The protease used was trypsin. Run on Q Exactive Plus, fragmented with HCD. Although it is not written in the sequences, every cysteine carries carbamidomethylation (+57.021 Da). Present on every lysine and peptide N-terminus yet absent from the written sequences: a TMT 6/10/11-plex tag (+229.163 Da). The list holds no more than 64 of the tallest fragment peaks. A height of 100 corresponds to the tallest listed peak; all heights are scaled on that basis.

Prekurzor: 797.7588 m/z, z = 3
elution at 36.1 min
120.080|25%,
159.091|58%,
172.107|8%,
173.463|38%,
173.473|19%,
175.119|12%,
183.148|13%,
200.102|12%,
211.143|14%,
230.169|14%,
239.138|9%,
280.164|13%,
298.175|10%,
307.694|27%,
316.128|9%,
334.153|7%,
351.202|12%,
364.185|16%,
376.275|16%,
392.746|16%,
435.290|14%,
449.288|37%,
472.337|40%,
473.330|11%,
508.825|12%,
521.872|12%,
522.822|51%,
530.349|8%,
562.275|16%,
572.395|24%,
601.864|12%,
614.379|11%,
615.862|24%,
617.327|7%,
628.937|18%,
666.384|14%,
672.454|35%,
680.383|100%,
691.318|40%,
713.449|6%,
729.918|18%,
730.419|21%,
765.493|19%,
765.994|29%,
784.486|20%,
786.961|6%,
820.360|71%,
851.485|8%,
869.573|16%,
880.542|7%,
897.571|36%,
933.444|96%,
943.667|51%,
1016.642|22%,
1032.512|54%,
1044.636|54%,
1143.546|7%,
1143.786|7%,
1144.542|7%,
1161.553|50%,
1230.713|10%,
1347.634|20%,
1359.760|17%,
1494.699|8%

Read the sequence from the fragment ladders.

Precursor (3+) at m/z 797.7588: neutral mass 2390.255 Da.

The y ladder begins at 19.018 (water plus a proton) and is read from the C-terminus:
y1 175.119: +156.101 = R
y 562.275: +387.156 = a gap, left open
y 691.318: +129.043 = E
y 820.360: +129.042 = E
y 933.444: +113.084 = L/I
y 1032.512: +99.068 = V
y 1161.553: +129.041 = E
y 1347.634: +186.081 = W
y 1494.699: +147.065 = F
Between the last y ion and the whole peptide (MH+): 896.56 = a gap, left open

We read the b series from the N-terminus, starting from a proton (1.007):
b 614.379: +613.372 = a gap, left open
b 713.449: +99.070 = V
b 784.486: +71.037 = A
b 897.571: +113.085 = L/I
b 1044.636: +147.065 = F
b 1230.713: +186.077 = W
b 1359.760: +129.047 = E

From these steps alone: [613.372 Da]VALFWEVLEE[387.156 Da]R. L = Leu or Ile.

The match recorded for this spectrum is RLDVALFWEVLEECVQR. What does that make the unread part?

[+229.1629]-RLD accounts for the 613.372 gap (calc. 613.375).
C[+57.0215]VQ accounts for the 387.156 gap (calc. 387.158).
Whole peptide: calculated 2390.262 Da, measured 2390.255.

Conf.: confident, 99%
Annotation: 120.080 = immonium F | 159.091 = immonium W | 175.119 = y1 | 230.169 = whole tag | 307.694 = b3 2+ | 316.128 = internal-WE | 334.153 = internal-FW | 392.746 = b5 2+ | 449.288 = b6 2+ | 522.822 = b7 2+ | 562.275 = y4 | 614.379 = b3 | 615.862 = b8 2+ | 680.383 = b9 2+ | 691.318 = y5 | 713.449 = b4 | 729.918 = b10 2+ | 730.419 = b10 2+ isotope | 784.486 = b5 | 820.360 = y6 | 869.573 = a6 | 880.542 = b6-NH3 | 897.571 = b6 | 933.444 = y7 | 1016.642 = a7 | 1032.512 = y8 | 1044.636 = b7 | 1143.546 = y9-H2O | 1144.542 = y9-H2O isotope | 1161.553 = y9 | 1230.713 = b8 | 1347.634 = y10 | 1359.760 = b9 | 1494.699 = y11